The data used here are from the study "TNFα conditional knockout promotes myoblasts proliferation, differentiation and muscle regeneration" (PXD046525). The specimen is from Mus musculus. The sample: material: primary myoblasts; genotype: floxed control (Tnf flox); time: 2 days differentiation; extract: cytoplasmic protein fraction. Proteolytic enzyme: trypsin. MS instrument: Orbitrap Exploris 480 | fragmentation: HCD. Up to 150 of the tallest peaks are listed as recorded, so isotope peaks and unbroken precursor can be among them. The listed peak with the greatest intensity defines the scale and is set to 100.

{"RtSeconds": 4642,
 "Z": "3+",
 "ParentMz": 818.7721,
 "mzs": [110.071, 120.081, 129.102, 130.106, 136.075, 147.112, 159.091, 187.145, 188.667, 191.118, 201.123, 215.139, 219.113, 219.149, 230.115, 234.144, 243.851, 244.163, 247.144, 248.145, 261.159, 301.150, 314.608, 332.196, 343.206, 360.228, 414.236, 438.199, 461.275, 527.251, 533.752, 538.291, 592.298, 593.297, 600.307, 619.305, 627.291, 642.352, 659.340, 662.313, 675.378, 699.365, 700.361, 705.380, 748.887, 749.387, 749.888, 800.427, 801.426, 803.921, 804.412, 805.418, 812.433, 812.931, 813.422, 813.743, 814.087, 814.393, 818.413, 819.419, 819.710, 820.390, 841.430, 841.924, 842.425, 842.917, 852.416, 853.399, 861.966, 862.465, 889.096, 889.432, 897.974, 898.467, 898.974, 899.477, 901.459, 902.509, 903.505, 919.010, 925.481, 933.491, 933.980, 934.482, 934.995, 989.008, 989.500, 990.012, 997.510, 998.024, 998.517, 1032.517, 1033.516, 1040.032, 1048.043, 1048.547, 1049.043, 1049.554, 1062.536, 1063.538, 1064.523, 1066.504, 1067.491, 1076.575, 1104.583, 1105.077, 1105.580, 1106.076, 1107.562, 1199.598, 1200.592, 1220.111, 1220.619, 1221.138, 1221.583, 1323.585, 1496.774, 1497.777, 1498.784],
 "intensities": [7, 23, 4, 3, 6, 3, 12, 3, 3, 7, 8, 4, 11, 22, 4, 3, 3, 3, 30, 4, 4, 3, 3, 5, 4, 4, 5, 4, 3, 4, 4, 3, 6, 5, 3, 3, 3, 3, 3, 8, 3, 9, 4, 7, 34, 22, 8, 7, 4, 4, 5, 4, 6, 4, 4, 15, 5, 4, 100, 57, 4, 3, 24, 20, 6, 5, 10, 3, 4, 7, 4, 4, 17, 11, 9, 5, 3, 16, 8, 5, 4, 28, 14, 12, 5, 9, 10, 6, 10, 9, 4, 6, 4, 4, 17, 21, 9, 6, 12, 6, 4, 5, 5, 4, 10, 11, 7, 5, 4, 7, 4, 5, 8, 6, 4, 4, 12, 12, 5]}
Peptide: VFLTQALGQPSLHC[+57.0215]PYTVGLPR
Probability: 90%
Elemental formula: C112H176N30O30S | Theoretical neutral mass: 2453.2889 Da | Mass error: +2.3 ppm | Cleavages seen: 10 of 21 | Protein: Integrator complex assembly factor BRAT1 (Brat1, Q8C3R1) | Taxon: Mus musculus | Observed mass: 2453.294 Da
Assigned peaks: [(902.51, "y8"), (1062.54, "y9"), (1199.60, "y10"), (600.31, "y10²⁺"), (1496.77, "y13"), (748.89, "y13²⁺"), (841.43, "y15²⁺"), (897.97, "y16²⁺"), (933.49, "y17²⁺"), (997.51, "y18²⁺"), (1048.04, "y19²⁺"), (1104.58, "y20²⁺"), (247.14, "b2"), (360.23, "b3"), (461.28, "b4"), (803.92, "y14-H2O²⁺"), (804.41, "y14-NH3²⁺"), (989.01, "y18-NH3²⁺"), (642.35, "b6-H2O"), (219.15, "a2"), (187.15, "internal-LT-CO"), (201.12, "internal-SL"), (215.14, "internal-LT"), (230.12, "internal-TQ"), (261.16, "internal-FL"), (301.15, "internal-TQA"), (414.24, "internal-LTQA"), (110.07, "H immonium"), (120.08, "F immonium"), (136.08, "Y immonium"), (248.15, "b2 13C"), (749.39, "y13²⁺ 13C"), (749.89, "y13²⁺ 13C2"), (841.92, "y15²⁺ 13C"), (842.43, "y15²⁺ 13C2"), (903.51, "y8 13C"), (1048.55, "y19²⁺ 13C"), (1049.04, "y19²⁺ 13C2"), (1049.55, "y19²⁺ 13C3"), (1063.54, "y9 13C"), (1105.08, "y20²⁺ 13C"), (1105.58, "y20²⁺ 13C2"), (1106.08, "y20²⁺ 13C3"), (1200.59, "y10 13C"), (1497.78, "y13 13C"), (1498.78, "y13 13C2")]